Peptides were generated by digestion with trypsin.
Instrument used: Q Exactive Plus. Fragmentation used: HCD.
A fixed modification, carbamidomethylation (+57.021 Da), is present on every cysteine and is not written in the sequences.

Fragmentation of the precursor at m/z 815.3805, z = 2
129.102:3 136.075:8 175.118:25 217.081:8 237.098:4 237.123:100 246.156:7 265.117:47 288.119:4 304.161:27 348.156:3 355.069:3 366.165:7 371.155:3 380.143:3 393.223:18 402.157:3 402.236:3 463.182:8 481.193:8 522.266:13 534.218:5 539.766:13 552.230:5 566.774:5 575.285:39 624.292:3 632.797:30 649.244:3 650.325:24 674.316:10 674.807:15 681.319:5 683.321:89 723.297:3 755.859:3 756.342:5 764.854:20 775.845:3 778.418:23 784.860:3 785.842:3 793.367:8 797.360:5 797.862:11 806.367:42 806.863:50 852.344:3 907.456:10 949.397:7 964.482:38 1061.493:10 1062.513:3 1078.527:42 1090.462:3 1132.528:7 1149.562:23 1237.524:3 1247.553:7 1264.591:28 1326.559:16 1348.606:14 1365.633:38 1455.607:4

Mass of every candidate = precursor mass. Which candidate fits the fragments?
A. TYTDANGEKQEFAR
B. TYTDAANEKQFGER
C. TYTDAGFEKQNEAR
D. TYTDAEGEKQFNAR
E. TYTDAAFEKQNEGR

Choose A, TYTDANGEKQEFAR. For the b and y ions, the match counts are 23 for A, 15 for B, 15 for C, 15 for D and 14 for E.

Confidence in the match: very strong
Fragment assignments:
mz,ion
237.123,a2
683.321,y12++
806.863,p-NH3++
265.117,b2
1078.527,y9
806.367,p-H2O++
575.285,y10++
964.482,y8
1365.633,y12
632.797,y11++
1264.591,y11
175.118,y1
650.325,y5
778.418,y6
1149.562,y10
764.854,y13++
393.223,y3
674.807,y12-NH3++
1348.606,y12-NH3
522.266,y4
539.766,y9++
1061.493,y9-NH3
674.316,y12-H2O++
907.456,y7
136.075,Imm-Y
463.182,b4-H2O
217.081,int(TD)
481.193,b4
1132.528,y10-NH3
246.156,y2
366.165,b3
1247.553,y11-NH3
552.230,b5
534.218,b5-H2O
756.342,y13-NH3++
566.774,y10-NH3++
288.119,int(TDA)
1237.524,b11
723.297,b7
348.156,b3-H2O
649.244,b6-NH3
380.143,int(YTD)
Further peaks fit a co-eluting peptide: RPYEGGSSDYVDER, 2+, precursor 815.36. Ions: y2 304.161, y5 681.319, b9 949.397, b12 1326.559, b13 1455.607